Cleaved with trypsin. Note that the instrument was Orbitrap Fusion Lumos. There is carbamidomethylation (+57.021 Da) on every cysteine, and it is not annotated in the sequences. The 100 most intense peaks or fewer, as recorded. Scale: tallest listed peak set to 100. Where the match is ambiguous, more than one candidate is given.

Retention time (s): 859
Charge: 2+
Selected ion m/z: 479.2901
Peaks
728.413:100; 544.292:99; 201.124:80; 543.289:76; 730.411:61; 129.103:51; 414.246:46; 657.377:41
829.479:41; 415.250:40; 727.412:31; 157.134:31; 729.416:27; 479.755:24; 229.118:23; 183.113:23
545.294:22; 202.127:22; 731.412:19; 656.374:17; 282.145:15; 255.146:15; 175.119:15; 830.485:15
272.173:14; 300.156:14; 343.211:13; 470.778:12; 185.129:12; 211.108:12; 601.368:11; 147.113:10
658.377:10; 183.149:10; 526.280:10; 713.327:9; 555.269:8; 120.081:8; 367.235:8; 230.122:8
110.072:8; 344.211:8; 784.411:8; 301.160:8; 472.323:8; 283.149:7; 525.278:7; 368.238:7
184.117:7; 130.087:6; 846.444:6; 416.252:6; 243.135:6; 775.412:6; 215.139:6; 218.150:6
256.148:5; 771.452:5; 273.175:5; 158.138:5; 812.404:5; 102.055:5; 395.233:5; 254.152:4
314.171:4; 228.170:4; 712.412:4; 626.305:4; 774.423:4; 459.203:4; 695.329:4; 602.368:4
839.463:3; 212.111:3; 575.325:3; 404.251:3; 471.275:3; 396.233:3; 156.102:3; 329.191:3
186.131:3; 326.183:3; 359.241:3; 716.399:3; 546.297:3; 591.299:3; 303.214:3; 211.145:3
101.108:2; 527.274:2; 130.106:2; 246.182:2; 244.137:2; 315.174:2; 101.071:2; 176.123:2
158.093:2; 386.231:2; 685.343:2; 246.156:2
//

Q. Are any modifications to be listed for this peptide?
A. No reportable modification.

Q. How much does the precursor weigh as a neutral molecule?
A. 956.566 Da, which is the difference m/z − 1.00728 multiplied by 2.

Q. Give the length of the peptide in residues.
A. 8 residues long.

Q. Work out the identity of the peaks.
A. 101.108 -> a1, 102.055 -> immonium E, 158.093 -> y1-NH3, 175.119 -> y1, 176.123 -> y1 13C, 211.145 -> b2-NH3, 228.170 -> b2, 246.156 -> y2, 359.241 -> y3, 470.778 -> parent-NH3++, 471.275 -> parent-NH3++ 13C, 472.323 -> y4, 601.368 -> y5, 602.368 -> y5 13C, 730.411 -> y6, 731.412 -> y6 13C, 829.479 -> y7, 830.485 -> y7 13C

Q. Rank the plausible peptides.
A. KVEELIAR
Certainty: almost certain, 99%
Likely co-fragmented peptide: EVAIEAAPR, charge 2, m/z 478.26; its peaks: 229.118 -> b2, 272.173 -> y2, 300.156 -> b3, 343.211 -> y3, 414.246 -> y4, 543.289 -> y5, 656.374 -> y6, 727.412 -> y7